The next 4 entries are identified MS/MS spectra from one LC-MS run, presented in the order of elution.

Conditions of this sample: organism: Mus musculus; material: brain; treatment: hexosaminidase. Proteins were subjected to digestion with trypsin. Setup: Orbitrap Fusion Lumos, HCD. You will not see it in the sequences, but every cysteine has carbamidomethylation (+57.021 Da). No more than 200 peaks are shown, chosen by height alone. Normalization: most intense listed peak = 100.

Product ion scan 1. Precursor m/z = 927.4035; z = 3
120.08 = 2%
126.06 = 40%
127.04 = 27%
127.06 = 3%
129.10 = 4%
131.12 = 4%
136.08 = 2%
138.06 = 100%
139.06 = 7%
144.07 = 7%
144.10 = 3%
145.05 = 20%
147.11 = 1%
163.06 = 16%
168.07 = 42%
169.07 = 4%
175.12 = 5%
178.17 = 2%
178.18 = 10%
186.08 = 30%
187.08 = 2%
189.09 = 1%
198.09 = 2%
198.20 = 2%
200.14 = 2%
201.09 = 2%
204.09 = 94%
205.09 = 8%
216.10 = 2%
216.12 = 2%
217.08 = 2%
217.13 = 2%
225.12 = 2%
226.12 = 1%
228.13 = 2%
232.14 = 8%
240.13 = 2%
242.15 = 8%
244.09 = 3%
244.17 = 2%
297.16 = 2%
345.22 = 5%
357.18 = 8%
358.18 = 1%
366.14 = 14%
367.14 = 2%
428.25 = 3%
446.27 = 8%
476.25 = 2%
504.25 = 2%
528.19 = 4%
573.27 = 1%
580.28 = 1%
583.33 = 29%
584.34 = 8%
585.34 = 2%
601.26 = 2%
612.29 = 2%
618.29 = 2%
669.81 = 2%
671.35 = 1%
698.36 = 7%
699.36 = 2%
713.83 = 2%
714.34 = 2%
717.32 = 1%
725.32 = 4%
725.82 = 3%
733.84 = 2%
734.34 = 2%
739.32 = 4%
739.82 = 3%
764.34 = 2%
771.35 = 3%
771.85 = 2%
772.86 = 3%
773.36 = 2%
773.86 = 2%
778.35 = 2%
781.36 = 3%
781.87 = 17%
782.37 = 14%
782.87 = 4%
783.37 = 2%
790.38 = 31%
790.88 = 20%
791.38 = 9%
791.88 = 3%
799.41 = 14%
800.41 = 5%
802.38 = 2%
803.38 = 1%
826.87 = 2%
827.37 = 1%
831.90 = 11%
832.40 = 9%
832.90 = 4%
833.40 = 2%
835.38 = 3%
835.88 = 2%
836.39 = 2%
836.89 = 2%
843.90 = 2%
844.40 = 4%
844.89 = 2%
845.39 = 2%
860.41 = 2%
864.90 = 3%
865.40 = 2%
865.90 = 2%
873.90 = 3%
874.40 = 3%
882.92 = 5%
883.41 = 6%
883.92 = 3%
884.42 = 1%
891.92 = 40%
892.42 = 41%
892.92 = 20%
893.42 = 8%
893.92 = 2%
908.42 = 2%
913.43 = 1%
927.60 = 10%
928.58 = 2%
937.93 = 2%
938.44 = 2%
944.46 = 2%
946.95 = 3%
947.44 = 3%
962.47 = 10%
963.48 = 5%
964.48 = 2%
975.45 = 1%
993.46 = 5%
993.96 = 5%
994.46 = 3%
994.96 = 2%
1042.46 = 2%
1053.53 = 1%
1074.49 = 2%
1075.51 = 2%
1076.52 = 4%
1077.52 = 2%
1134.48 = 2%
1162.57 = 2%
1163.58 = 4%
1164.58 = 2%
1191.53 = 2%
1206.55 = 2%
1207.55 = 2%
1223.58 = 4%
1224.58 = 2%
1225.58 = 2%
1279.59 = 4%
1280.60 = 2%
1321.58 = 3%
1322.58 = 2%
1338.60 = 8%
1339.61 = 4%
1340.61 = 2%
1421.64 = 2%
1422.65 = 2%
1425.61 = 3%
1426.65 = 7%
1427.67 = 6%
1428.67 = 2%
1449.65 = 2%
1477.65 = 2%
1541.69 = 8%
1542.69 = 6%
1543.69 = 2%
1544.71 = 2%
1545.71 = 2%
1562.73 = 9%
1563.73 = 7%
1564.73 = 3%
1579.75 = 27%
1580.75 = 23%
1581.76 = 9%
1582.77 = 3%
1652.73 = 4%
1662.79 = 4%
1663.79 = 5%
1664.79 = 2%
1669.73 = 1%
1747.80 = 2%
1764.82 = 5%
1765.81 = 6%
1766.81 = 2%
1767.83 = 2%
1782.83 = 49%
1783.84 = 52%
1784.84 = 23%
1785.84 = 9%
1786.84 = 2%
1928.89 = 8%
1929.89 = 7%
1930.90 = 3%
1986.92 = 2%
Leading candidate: IQDFN[Glycan:HexNAc2Hex4Fuc1]YTDHTLGR (prob. 90%)
Cleavages seen: 12 of 12; Order taken from the database: none
Annotated peaks:
138.06  HexNAc fragment
204.09  HexNAc
1783.84  Y1 iso1
1782.83  Y1
168.07  HexNAc-2H2O
892.42  Y1^2+ iso1
891.92  Y1^2+
790.38  Y0^2+
186.08  HexNAc-H2O
583.33  y5
1579.75  Y0
1784.84  Y1 iso2
1580.75  Y0 iso1
892.92  Y1^2+ iso2
790.88  Y0^2+ iso1
366.14  HexHexNAc
799.41  y7
962.47  y8
1581.76  Y0 iso2
791.38  Y0^2+ iso2
1785.84  Y1 iso3
357.18  b3
893.42  Y1^2+ iso3
242.15  b2
232.14  y2
584.34  y5 iso1
1338.60  y11
205.09  HexNAc iso1
1928.89  Y1+Fuc
446.27  y4
1929.89  Y1+Fuc iso1
698.36  y6
144.07  HexNAc fragment
139.06  HexNAc fragment iso1
993.46  Y2^2+
175.12  y1
993.96  Y2^2+ iso1
963.48  y8 iso1
345.22  y3
800.41  y7 iso1
1339.61  y11 iso1
1223.58  y10
169.07  HexNAc-2H2O iso1
1076.52  y9
725.32  y12-NH3^2+
528.19  Hex2HexNAc
781.36  b6
1930.90  Y1+Fuc iso2
1582.77  Y0 iso3
1321.58  y11-NH3
994.46  Y2^2+ iso2
244.09  internal-QD
791.88  Y0^2+ iso3
725.82  y12-NH3^2+ iso1
225.12  b2-NH3
187.08  HexNAc-H2O iso1
669.81  y11^2+
734.34  y12^2+ iso1
476.25  a4
699.36  y6 iso1
733.84  y12^2+
1206.55  y10-NH3
1340.61  y11 iso2
601.26  b5-NH3
1225.58  y10 iso2
1224.58  y10 iso1
216.10  internal-QD-CO
612.29  y10^2+
504.25  b4
1207.55  y10-NH3 iso1
136.08  Imm-Y
964.48  y8 iso2
367.14  HexHexNAc iso1
994.96  Y2^2+ iso3
217.08  internal-TD
1074.49  Y3^2+
1449.65  y12-NH3
120.08  Imm-F
1077.52  y9 iso1
1322.58  y11-NH3 iso1
585.34  y5 iso2
358.18  b3 iso1
189.09  internal-TD-CO

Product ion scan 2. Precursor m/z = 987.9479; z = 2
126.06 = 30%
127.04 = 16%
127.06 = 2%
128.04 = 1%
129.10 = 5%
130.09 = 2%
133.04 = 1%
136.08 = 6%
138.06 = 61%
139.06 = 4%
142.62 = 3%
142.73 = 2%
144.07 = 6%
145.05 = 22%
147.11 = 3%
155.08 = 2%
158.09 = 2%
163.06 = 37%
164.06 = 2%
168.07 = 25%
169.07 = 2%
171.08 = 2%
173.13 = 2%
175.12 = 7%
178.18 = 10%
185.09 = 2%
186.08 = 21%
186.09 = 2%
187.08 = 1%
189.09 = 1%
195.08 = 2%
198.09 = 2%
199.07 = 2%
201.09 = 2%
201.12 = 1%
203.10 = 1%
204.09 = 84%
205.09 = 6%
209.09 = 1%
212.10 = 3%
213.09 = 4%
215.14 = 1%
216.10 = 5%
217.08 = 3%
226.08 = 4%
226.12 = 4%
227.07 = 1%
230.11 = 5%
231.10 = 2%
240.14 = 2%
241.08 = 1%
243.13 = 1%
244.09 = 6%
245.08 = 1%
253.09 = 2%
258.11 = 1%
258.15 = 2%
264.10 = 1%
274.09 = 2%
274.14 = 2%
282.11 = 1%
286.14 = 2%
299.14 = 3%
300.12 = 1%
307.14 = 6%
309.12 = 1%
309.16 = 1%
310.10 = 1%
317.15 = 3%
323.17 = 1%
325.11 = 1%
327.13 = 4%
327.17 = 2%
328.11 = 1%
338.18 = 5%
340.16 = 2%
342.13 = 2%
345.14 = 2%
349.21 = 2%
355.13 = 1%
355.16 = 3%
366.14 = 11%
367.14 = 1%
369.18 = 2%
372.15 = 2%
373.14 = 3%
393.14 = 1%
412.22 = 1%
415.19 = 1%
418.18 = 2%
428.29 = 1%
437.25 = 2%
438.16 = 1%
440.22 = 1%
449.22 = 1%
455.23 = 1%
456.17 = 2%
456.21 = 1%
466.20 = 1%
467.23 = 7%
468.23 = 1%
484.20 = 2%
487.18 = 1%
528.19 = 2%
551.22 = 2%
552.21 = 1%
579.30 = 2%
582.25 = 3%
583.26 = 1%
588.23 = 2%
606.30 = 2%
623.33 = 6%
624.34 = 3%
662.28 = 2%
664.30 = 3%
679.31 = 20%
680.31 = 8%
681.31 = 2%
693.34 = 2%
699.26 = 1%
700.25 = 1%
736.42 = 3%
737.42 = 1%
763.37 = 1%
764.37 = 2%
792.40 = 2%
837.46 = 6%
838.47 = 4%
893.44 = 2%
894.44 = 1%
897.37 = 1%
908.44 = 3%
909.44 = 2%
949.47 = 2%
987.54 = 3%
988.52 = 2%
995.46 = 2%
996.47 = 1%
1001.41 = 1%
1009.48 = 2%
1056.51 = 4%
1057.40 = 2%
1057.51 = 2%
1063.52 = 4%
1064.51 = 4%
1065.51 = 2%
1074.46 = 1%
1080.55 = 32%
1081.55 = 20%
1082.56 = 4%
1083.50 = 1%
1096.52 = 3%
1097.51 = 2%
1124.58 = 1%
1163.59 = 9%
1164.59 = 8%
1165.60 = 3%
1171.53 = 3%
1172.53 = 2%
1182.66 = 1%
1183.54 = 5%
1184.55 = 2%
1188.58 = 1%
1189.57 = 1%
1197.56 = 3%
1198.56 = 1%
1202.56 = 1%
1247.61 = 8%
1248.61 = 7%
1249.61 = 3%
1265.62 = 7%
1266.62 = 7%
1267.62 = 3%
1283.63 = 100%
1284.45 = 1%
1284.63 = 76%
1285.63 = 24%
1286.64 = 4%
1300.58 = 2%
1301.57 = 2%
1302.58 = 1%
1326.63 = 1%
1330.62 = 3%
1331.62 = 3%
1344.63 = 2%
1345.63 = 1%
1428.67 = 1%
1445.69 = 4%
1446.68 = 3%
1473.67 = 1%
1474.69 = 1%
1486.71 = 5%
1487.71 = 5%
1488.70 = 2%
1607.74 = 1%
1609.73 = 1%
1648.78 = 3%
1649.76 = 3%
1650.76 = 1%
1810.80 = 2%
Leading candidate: NETIWYVR plus an N-glycan near 892 Da; its composition is open, taking the precursor as the M+2 isotope peak (prob. 90%)
Annotated peaks:
1283.63  Y1
204.09  HexNAc
1284.63  Y1 iso1
138.06  HexNAc fragment
1080.55  Y0
168.07  HexNAc-2H2O
1285.63  Y1 iso2
186.08  HexNAc-H2O
1081.55  Y0 iso1
366.14  HexHexNAc
175.12  y1
205.09  HexNAc iso1
136.08  Imm-Y
623.33  y4
144.07  HexNAc fragment
244.09  b2
837.46  y6
216.10  a2
1487.71  Y2 iso1
1486.71  Y2
1082.56  Y0 iso2
139.06  HexNAc fragment iso1
1286.64  Y1 iso3
226.08  b2-H2O
213.09  internal-ET-H2O
838.47  y6 iso1
327.13  b3-H2O
317.15  a3
624.34  y4 iso1
736.42  y5
437.25  y3
1810.80  Y4
158.09  y1-NH3
606.30  y4-NH3
528.19  Hex2HexNAc
169.07  HexNAc-2H2O iso1
231.10  internal-ET
345.14  b3
203.10  internal-ET-CO
367.14  HexHexNAc iso1
215.14  internal-TI
187.08  HexNAc-H2O iso1
737.42  y5 iso1
449.22  internal-WYV

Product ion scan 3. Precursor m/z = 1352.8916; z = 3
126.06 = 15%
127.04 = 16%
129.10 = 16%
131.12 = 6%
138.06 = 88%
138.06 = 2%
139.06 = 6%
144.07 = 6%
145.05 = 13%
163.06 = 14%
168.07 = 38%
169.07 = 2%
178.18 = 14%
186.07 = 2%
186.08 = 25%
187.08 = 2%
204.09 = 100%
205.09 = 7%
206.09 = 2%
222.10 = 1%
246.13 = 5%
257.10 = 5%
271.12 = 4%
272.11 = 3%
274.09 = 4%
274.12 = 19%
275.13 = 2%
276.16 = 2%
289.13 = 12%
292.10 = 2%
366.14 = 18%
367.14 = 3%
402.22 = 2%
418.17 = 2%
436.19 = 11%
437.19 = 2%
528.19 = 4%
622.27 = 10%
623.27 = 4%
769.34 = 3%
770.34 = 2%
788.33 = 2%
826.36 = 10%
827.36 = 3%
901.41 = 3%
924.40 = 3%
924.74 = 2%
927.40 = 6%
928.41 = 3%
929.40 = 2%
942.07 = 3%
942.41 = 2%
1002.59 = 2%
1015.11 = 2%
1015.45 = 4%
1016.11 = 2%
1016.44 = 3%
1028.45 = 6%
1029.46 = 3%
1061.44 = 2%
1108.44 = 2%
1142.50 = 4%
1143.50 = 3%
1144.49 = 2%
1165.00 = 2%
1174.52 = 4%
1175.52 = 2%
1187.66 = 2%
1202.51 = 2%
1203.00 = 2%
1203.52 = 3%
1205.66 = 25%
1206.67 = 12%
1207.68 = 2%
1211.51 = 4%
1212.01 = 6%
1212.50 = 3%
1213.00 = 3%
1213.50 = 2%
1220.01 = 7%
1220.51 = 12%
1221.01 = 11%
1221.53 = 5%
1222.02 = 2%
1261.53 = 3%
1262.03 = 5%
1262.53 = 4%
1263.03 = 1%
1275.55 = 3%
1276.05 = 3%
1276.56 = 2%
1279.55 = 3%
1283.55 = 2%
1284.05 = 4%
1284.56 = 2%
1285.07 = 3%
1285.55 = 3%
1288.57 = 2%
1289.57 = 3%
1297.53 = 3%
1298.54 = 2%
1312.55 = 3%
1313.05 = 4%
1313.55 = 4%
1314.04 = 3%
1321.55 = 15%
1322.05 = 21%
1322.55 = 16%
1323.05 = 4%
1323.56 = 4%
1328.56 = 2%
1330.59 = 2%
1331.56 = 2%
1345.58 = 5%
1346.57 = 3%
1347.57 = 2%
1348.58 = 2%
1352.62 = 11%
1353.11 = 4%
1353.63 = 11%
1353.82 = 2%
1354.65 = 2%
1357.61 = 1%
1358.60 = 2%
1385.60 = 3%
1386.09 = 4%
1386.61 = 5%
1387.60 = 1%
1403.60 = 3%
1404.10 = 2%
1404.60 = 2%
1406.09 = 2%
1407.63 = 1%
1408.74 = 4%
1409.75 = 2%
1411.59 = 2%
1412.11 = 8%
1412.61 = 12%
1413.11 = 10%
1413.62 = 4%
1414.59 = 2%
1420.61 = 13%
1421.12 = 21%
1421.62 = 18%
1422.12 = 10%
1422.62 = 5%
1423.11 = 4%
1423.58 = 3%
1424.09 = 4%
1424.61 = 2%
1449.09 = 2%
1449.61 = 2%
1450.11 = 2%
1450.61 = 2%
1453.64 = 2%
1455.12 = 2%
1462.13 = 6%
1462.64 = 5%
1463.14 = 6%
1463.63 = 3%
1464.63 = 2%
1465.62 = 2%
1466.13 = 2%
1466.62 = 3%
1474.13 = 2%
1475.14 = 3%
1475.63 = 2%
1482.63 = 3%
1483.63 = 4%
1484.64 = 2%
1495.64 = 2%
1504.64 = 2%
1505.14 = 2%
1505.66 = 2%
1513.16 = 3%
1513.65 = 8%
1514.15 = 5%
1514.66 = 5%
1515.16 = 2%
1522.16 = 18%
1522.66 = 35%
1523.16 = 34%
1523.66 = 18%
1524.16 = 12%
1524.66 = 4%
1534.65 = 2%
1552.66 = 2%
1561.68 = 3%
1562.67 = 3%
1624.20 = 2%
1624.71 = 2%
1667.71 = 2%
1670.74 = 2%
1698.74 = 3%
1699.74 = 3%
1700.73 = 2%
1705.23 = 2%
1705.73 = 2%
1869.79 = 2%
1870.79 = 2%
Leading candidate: ICKPESGECINCLHNTTGFWCEK, glycosylated (about 1216 Da of glycan, composition uncertain) (prob. 90%)
Annotated peaks:
204.09  HexNAc
138.06  HexNAc fragment
168.07  HexNAc-2H2O
1522.66  Y1^2+ iso1
1523.16  Y1^2+ iso2
186.08  HexNAc-H2O
1421.12  Y0^2+ iso1
274.12  b2
1522.16  Y1^2+
1421.62  Y0^2+ iso2
366.14  HexHexNAc
1523.66  Y1^2+ iso3
129.10  y1-H2O
1420.61  Y0^2+
1220.51  y20^2+ iso1
289.13  internal-CK
436.19  y3
1221.01  y20^2+ iso2
826.36  y6
1422.12  Y0^2+ iso3
622.27  y4
1220.01  y20^2+
205.09  HexNAc iso1
1028.45  y8
927.40  y7
139.06  HexNAc fragment iso1
1212.01  y20-NH3^2+ iso1
144.07  HexNAc fragment
1221.53  y20^2+ iso3
246.13  a2
1284.05  y21^2+
1211.51  y20-NH3^2+
1142.50  y9
1015.45  Y1^3+ iso1
1174.52  b10
528.19  Hex2HexNAc
623.27  y4 iso1
901.41  b8
1698.74  b14
1029.46  y8 iso1
1562.67  b13 iso1
367.14  HexHexNAc iso1
1285.07  y21^2+ iso2
827.36  y6 iso1
1275.55  y21-NH3^2+
928.41  y7 iso1
1212.50  y20-NH3^2+ iso2
1289.57  b11 iso1
1279.55  y10
1276.05  y21-NH3^2+ iso1
1561.68  b13
769.34  y5
1213.00  y20-NH3^2+ iso3
1143.50  y9 iso1
1699.74  b14 iso1
1284.56  y21^2+ iso1
1175.52  b10 iso1
169.07  HexNAc-2H2O iso1
1061.44  b9
402.22  b3
770.34  y5 iso1
187.08  HexNAc-H2O iso1
1015.11  Y1^3+
1552.66  y12
1288.57  b11
437.19  y3 iso1
276.16  y2
1276.56  y21-NH3^2+ iso2
1700.73  b14 iso2
1670.74  a14
275.13  b2 iso1
1534.65  y12-H2O
1144.49  y9 iso2
418.17  y3-H2O
206.09  HexNAc iso2

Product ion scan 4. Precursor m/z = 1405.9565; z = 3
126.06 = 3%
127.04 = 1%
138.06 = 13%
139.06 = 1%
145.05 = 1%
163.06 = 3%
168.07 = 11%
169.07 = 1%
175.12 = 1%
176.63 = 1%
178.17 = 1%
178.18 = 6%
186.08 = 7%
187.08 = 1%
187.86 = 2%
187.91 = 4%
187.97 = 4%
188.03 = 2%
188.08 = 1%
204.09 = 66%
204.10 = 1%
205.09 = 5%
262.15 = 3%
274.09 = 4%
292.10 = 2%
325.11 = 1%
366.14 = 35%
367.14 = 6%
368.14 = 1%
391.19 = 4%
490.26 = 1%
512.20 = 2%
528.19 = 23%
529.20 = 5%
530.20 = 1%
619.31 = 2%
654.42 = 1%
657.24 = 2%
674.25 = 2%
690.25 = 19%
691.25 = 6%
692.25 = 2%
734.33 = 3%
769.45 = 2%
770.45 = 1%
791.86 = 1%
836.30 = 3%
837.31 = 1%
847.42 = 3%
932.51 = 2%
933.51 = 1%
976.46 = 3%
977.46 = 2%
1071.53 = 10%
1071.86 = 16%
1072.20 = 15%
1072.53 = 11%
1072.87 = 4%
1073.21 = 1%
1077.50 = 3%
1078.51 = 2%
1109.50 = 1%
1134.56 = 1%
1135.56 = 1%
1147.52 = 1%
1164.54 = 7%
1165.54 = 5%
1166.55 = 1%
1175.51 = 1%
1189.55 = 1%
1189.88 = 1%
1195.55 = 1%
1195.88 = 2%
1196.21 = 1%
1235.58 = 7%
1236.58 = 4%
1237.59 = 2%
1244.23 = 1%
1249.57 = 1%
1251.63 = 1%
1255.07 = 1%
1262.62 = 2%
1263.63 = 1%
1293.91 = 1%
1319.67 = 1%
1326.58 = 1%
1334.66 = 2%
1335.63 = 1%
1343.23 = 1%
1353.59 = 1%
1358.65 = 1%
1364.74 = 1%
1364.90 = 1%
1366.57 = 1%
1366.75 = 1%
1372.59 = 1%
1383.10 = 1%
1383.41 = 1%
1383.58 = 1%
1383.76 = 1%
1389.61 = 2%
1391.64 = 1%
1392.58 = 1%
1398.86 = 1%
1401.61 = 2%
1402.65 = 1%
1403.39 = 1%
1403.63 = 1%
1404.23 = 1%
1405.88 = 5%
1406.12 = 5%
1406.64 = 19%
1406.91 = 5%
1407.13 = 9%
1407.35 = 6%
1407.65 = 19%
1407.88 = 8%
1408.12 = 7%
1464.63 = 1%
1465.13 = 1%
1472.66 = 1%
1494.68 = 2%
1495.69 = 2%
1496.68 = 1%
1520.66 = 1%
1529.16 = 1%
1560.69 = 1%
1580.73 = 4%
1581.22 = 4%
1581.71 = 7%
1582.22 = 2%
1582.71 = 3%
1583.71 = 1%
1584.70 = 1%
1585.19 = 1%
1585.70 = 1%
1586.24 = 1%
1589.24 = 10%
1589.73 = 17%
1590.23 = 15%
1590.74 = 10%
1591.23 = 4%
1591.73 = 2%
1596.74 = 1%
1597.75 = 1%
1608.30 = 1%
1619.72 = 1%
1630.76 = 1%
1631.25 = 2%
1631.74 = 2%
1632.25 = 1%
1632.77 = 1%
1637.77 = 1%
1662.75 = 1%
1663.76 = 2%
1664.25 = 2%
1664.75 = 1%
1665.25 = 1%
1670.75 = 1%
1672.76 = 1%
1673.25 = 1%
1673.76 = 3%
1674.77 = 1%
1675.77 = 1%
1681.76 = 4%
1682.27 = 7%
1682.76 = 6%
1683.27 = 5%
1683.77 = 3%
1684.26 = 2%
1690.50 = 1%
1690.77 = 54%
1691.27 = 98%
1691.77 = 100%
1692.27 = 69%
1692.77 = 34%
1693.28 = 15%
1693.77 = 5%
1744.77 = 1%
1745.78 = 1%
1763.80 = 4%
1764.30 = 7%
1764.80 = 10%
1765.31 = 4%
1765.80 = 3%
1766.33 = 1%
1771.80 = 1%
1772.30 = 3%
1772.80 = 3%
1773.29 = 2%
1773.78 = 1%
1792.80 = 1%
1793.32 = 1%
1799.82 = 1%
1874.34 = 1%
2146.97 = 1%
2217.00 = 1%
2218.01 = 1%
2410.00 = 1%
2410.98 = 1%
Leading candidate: LVIQSLDYSDQGNYSCVASTELDEVESR, glycosylated (about 1038 Da of glycan, composition uncertain) (prob. 90%)
Annotated peaks:
1691.77  Y1^2+ iso2
1691.27  Y1^2+ iso1
1692.27  Y1^2+ iso3
204.09  HexNAc
1690.77  Y1^2+
366.14  HexHexNAc
528.19  Hex2HexNAc
1589.73  Y0^2+ iso1
1590.23  Y0^2+ iso2
138.06  HexNAc fragment
168.07  HexNAc-2H2O
1764.80  Y1+Fuc^2+ iso2
1589.24  Y0^2+
1590.74  Y0^2+ iso3
1764.30  Y1+Fuc^2+ iso1
1164.54  y10
186.08  HexNAc-H2O
1235.58  y11
367.14  HexHexNAc iso1
205.09  HexNAc iso1
529.20  Hex2HexNAc iso1
1165.54  y10 iso1
391.19  y3
1236.58  y11 iso1
1765.31  Y1+Fuc^2+ iso3
1763.80  Y1+Fuc^2+
1077.50  y9
734.33  y6
976.46  y8
262.15  y2
847.42  y7
1495.69  y13 iso1
1494.68  y13
932.51  b8
769.45  b7
1334.66  y12
1078.51  y9 iso1
1237.59  y11 iso2
977.46  y8 iso1
512.20  HexHexNAcFuc
1262.62  b11
619.31  y5
1166.55  y10 iso2
1596.74  b14
175.12  y1
490.26  y4
1744.77  y15
1135.56  b10 iso1
1134.56  b10
1597.75  b14 iso1
654.42  b6
1496.68  y13 iso2
368.14  HexHexNAc iso2
169.07  HexNAc-2H2O iso1
933.51  b8 iso1
770.45  b7 iso1
139.06  HexNAc fragment iso1
1745.78  y15 iso1
1147.52  y10-NH3
1263.63  b11 iso1
1353.59  y24-H2O^2+
187.08  HexNAc-H2O iso1
530.20  Hex2HexNAc iso2